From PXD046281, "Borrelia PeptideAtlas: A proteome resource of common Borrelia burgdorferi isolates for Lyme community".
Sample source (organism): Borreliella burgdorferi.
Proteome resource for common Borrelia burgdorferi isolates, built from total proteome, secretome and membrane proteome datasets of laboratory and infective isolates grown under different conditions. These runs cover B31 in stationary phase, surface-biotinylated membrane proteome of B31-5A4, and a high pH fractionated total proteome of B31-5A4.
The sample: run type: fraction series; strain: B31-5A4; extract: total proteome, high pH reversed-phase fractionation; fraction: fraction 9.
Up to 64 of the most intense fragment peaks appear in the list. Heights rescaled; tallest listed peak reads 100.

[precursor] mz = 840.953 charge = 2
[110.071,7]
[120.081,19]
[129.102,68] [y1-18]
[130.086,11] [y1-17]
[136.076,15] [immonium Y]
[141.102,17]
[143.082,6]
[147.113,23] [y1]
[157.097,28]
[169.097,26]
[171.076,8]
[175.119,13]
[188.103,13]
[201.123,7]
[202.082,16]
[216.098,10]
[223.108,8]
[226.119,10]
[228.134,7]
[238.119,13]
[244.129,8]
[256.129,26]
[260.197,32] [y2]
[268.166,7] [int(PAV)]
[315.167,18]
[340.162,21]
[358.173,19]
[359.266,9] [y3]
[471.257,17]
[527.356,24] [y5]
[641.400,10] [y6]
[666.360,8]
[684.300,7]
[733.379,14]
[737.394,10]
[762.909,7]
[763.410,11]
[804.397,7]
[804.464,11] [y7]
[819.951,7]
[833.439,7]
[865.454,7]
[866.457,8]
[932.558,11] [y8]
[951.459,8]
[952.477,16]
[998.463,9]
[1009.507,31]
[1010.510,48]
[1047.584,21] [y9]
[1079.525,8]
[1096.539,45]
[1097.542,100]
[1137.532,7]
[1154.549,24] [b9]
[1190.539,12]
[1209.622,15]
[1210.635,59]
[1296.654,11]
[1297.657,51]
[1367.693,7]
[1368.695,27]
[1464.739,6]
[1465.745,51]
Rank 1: [Acetyl]-ISN[Deamidated]LYDKYNPAVLK (highly likely)
Modified residues: acetylation on the N-terminus and deamidation on N3; Monoisotopic mass: 1679.8770 Da; Precursor neutral mass: 1679.891 Da; Order taken from the database: I1-Y5, P10-A11